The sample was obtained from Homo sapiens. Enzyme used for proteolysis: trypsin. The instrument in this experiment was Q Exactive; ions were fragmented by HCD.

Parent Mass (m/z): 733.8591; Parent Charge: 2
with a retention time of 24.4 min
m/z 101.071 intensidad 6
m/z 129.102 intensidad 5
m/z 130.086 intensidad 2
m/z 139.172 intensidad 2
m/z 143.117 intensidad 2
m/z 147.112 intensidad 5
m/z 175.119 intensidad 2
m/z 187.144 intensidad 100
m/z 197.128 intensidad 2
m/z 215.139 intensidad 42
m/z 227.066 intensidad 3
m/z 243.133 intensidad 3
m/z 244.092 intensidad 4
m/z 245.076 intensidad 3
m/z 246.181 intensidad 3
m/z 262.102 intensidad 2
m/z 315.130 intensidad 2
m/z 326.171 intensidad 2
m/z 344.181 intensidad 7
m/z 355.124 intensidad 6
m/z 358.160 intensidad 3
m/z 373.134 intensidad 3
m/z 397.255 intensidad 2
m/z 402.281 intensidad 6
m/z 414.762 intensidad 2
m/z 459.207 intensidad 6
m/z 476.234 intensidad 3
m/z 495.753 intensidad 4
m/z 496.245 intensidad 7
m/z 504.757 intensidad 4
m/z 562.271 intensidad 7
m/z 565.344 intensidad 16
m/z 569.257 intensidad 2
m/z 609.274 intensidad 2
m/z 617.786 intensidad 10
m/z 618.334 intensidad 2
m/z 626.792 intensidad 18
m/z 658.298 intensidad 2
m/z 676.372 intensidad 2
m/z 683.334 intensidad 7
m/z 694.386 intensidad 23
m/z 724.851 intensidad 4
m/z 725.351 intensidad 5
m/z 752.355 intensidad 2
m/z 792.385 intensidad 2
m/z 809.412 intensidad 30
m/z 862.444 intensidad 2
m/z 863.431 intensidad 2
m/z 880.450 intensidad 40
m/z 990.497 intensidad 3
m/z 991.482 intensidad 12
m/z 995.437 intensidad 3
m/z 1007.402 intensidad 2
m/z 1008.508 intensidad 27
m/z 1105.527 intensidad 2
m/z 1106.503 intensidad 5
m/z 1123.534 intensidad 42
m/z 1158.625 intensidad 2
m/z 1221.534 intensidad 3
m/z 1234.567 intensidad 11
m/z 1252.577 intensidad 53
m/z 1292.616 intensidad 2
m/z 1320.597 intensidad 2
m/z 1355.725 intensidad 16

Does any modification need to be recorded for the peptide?
Yes. Mods: deamidation on N7.

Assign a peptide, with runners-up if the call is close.
TLEDQAN(deam)EYRVK (almost certain)

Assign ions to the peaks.
101.07 immonium Q; 129.10 y1-H2O; 130.09 y1-NH3; 147.11 y1; 187.14 a2; 197.13 b2-H2O; 215.14 b2; 227.07 int(ED-H2O); 243.13 int(LE); 244.09 int(DQ); 245.08 int(ED); 246.18 y2; 315.13 int(DQA); 326.17 b3-H2O; 344.18 b3; 355.12 int(EDQ-H2O); 358.16 int(LED); 373.13 int(EDQ); 402.28 y3; 459.21 b4; 495.75 y8-H2O++; 496.25 y8-NH3++; 504.76 y8++; 562.27 y9++; 565.34 y4; 569.26 b5-H2O; 617.79 y10-H2O++; 626.79 y10++; 658.30 b6; 676.37 y5-H2O; 683.33 y11++; 694.39 y5; 724.85 p-H2O++; 725.35 p-NH3++; 792.39 y6-NH3; 809.41 y6; 862.44 y7-H2O; 863.43 y7-NH3; 880.45 y7; 990.50 y8-H2O; 991.48 y8-NH3; 1008.51 y8; 1105.53 y9-H2O; 1106.50 y9-NH3; 1123.53 y9; 1221.53 b10; 1234.57 y10-H2O; 1252.58 y10; 1292.62 a11; 1320.60 b11

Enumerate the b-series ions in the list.
b2, b3, b4, b6, b10 and b11.

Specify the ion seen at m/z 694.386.
What appears at m/z 694.386 is y5, namely the last 5 residues (EYRVK), charge 1+.

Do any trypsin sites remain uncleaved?
1 altogether: after R10.